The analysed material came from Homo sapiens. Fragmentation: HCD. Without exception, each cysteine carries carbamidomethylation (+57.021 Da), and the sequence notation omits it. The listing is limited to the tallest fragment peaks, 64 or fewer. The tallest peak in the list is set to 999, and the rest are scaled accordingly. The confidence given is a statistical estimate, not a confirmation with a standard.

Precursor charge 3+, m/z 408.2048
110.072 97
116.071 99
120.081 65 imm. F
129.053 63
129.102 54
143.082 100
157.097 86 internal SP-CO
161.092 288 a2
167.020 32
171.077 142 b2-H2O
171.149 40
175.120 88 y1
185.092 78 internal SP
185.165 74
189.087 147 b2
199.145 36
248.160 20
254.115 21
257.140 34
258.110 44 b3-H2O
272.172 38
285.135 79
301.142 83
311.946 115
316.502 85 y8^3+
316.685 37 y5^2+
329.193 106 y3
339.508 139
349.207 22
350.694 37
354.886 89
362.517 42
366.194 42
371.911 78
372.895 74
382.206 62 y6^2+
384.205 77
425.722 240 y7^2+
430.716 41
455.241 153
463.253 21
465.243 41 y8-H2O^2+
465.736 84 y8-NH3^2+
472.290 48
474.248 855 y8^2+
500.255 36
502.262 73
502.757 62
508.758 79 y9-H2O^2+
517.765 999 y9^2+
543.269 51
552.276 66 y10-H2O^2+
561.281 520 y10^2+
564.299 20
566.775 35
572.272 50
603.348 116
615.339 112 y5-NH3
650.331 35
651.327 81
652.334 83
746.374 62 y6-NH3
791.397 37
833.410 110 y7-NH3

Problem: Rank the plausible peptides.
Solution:
1) TSSPSMFRPGR	high, 99%